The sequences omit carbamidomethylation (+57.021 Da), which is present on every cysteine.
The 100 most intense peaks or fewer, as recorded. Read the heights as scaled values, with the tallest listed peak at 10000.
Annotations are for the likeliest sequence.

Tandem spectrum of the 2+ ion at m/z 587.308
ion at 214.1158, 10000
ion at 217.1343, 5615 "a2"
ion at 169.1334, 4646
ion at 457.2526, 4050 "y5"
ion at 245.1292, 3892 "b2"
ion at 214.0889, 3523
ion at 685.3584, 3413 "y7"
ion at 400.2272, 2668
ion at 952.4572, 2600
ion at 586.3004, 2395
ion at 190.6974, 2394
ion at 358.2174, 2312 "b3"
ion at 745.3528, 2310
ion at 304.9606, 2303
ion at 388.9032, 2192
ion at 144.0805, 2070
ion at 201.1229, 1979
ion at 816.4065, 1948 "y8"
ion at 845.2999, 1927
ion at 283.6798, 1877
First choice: LMLMVEPGAGR
Est. probability: 0.90
Alternatives: nothing close
Modifications: none
Intensity explained: 33%
Backbone bonds with an ion: 4 of 10
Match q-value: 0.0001
Observed mass: 1172.601 Da
Order not shown by the fragments: L1-M2, V5-E6, P7-R11

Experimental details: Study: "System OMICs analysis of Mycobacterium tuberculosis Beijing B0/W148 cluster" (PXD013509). Source organism: Mycobacterium tuberculosis. Experimental condition: material: cells; medium: Middlebrook 7H9 with OADC; extract: whole-cell lysate, in-gel trypsin digest. Protease: trypsin. Data were collected on Q Exactive.